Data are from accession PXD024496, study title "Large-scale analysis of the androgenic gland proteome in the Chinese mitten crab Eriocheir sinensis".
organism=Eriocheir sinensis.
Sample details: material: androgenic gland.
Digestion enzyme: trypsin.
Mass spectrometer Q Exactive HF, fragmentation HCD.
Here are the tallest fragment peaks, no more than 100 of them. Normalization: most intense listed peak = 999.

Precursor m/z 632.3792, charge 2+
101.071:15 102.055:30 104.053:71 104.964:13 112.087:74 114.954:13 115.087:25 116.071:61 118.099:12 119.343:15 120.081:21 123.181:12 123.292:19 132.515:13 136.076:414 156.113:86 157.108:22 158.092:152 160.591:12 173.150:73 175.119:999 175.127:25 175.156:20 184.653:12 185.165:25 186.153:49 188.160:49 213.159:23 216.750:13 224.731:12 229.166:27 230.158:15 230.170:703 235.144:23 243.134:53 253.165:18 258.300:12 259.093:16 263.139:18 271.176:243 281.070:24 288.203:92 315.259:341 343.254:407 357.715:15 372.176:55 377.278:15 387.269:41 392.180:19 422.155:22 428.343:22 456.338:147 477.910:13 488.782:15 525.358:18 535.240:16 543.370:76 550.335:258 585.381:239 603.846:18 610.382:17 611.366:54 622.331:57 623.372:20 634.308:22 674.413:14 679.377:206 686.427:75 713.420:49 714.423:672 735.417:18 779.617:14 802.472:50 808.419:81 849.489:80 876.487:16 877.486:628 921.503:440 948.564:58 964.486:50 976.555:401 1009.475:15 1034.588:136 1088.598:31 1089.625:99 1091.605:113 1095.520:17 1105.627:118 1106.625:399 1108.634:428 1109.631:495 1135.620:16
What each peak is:
y1	175.119
y2	288.203
y3	387.269
y4	550.335
y5	679.377
y6	808.419
y7	921.503
b1	343.254
b2	456.338
b3	585.381
b4	714.423
b5	877.486
b6	976.555
y1-H2O	157.108
y1-NH3	158.092
y2-NH3	271.176
a1	315.259
a2	428.343
a4	686.427
a5	849.489
a6	948.564
prec-H2O^2	623.372
internal VL-CO	185.165
internal VL	213.159
internal YV-CO	235.144
internal LE	243.134
internal EE	259.093
internal YV	263.139
internal LEE	372.176
internal EYV	392.180
internal EEY	422.155
internal LEEY	535.240
E immonium	102.055
R-NH3 immonium	112.087
Y immonium	136.076
tag ion	230.170
Proposed peptide: [TMT6plex]-ILEEYVLR
Probability correct: 99%
PTMs: a TMT 6/10/11-plex tag on the N-terminus; Formula: C56[13C]4H99N12[15N]O16; Mass error: +0.1 ppm; Matched intensity: 69%